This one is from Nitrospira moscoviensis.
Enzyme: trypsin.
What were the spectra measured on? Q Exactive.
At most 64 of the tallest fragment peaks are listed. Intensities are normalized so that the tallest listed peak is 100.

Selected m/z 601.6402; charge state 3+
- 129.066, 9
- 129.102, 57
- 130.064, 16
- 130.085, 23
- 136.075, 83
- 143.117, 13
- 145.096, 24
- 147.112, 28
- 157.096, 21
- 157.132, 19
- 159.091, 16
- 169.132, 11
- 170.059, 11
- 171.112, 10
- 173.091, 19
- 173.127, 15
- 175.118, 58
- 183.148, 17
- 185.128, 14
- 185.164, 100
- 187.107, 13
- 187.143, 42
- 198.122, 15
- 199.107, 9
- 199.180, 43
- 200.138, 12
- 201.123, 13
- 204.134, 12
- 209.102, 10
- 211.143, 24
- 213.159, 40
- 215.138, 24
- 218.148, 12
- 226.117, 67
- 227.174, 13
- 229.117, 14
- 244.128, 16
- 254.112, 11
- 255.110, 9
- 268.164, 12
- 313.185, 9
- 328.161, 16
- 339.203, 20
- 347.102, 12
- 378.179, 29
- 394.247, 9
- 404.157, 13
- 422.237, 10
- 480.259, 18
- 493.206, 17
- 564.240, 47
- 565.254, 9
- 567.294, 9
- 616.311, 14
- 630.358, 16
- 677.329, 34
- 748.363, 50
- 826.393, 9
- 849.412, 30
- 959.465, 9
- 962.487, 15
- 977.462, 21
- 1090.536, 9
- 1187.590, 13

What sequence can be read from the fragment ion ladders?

The precursor at m/z 601.6402 with charge 3+ has a neutral mass of 1801.899 Da.

The y series goes from the C-terminus, and its starting value is water plus a proton (19.018):
y1 147.112: +128.094 = K
y2 218.148: +71.036 = A
y3 378.179: +160.031 = C(+57.02)
y4 493.206: +115.027 = D
y5 564.240: +71.034 = A
y6 677.329: +113.089 = L/I
y7 748.363: +71.034 = A
y8 849.412: +101.049 = T
y9 962.487: +113.075 = L/I
y10 1090.536: +128.049 = Q
y11 1187.590: +97.054 = P
MH+ - last y ion: 615.32 = an unread stretch

Series: b; read from: N-terminus; start: a proton (1.007):
b2 213.159: +212.152 = possibly L/I + V (order not shown)
b(n) 616.311: +403.152 = an unread stretch

Together the steps give (212.152 Da)(403.152 Da)PQLTALADC(cam)AK, with each open stretch written as its mass. Leu and Ile weigh the same, so both are written L.

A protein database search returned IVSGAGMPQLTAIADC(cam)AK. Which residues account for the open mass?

212.152: IV, 212.152 by calculation
403.152: SGAGM, 403.153 by calculation
The peptide's calculated mass is 1801.907 Da.

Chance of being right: 99%
Ions assigned: 185.164: a2, 226.117: int VSG-H2O, 129.102: y1-H2O, 748.363: y7, 564.240: y5, 213.159: b2, 677.329: y6, 849.412: y8, 378.179: y3, 147.112: y1, 130.085: y1-NH3, 339.203: b4-H2O, 493.206: y4, 244.128: int VSG, 962.487: y9, 616.311: b7, 201.123: y2-NH3, 1187.590: y11, 200.138: y2-H2O, 218.148: y2, 347.102: int ADC(cam), 1090.536: y10